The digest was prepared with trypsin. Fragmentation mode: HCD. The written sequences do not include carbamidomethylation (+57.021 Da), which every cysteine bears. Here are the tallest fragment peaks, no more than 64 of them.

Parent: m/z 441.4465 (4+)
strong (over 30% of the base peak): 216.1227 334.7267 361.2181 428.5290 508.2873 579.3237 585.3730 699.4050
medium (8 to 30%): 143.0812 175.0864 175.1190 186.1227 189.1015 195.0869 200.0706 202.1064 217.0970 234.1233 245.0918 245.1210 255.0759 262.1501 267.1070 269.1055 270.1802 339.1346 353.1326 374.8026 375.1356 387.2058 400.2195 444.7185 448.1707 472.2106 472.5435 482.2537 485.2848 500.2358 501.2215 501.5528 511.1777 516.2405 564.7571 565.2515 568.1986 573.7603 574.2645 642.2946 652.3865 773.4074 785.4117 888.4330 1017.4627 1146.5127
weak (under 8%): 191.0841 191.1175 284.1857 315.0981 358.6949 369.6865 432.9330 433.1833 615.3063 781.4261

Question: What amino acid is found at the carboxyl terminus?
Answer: R (arginine).

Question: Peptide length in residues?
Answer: A total of 15 residues.

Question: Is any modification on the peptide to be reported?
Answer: No, none to report.

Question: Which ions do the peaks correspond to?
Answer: y1 +R 175.1190 | y2 +S 262.1501 | y3 +V 361.2181 | y4 +F 508.2873 | y5 +A 579.3237 | y6²⁺ +H 358.6949 | y7 +G 773.4074 | y7²⁺ 387.2058 | y8 +D 888.4330 | y8²⁺ 444.7185 | y9 +E 1017.4627 | y10 +E 1146.5127 | y10²⁺ 573.7603 | y11²⁺ +H 642.2946 | y11³⁺ 428.5290 | y12³⁺ +M 472.2106 | y13³⁺ +S 501.2215 | y2-NH3 245.1210 | y9-H2O²⁺ 500.2358 | y10-H2O²⁺ 564.7571 | y10-NH3²⁺ 565.2515 | b2-NH3 245.0918 | a2 234.1233 | internal GH 195.0869 | internal HE 267.1070 | internal MH 269.1055 | internal HEED 511.1777 | y12³⁺ 13C 472.5435 | y13³⁺ 13C 501.5528 | y10²⁺ 13C 574.2645

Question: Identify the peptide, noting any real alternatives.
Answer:
- NFSMHEEDGHAFVSR, probability 0.99

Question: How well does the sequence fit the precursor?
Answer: Since the calculated m/z is 441.4455, the error works out to +2.3 ppm.